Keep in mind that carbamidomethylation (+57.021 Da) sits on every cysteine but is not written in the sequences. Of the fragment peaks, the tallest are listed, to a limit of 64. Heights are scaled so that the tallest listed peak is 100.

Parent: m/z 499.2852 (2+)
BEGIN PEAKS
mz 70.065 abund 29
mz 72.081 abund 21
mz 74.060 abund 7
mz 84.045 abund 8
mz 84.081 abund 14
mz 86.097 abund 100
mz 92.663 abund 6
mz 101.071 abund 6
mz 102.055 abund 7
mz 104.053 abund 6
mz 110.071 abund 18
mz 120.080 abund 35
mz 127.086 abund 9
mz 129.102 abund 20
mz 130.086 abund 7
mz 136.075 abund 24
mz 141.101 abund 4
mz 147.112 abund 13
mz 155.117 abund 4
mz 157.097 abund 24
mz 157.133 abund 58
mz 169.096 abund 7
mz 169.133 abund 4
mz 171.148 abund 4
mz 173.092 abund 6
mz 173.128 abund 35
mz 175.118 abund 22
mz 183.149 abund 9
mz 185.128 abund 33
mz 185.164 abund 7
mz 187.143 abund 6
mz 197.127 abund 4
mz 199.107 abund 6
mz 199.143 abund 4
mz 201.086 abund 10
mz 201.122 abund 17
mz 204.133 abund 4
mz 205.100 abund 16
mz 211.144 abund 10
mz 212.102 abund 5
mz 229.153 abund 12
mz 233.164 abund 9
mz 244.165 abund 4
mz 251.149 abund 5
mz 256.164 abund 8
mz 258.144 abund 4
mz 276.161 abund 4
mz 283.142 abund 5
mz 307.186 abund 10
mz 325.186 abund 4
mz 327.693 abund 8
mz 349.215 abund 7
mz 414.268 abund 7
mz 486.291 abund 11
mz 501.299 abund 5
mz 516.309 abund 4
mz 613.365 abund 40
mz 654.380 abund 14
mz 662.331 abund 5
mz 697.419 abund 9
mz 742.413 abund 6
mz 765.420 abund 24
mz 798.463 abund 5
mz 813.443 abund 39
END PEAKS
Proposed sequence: AIAEPLVER
Confidence in the match: near certain, 98%
Calculated monoisotopic mass: 996.5604 Da
Precursor mass error: -4.6 ppm
Explained intensity: 48%
Backbone bonds with an ion: 5 of 8
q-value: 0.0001
Organism: Homo sapiens
Precursor neutral mass: 996.556 Da
Peptide ends: one end was not made by the enzyme
Fragment assignments: 86.097 Imm-L/I | 157.133 a2 | 613.365 y5 | 813.443 y7 | 185.128 b2 | 70.065 Imm-P | 175.118 y1 | 72.081 Imm-V | 201.086 int AE | 307.186 y5++ | 211.144 int PL | 183.149 int PL-CO | 256.164 b3 | 84.045 Imm-E-H2O | 102.055 Imm-E | 742.413 y6 | 173.092 int AE-CO | 516.309 y4

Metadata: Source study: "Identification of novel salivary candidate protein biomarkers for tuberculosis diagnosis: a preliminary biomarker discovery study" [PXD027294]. Source organism: Homo sapiens. Saliva from people presenting with symptoms suggestive of tuberculosis was profiled by label-free shotgun proteomics to find candidate diagnostic protein biomarkers. Eleven confirmed TB cases were age-matched with eleven patients with other respiratory diseases, and pooled TB and non-TB samples were also run. The sample: material: saliva. The protein sample was treated with trypsin for digestion. The measurements used Q Exactive as the mass spectrometer and HCD for fragmentation.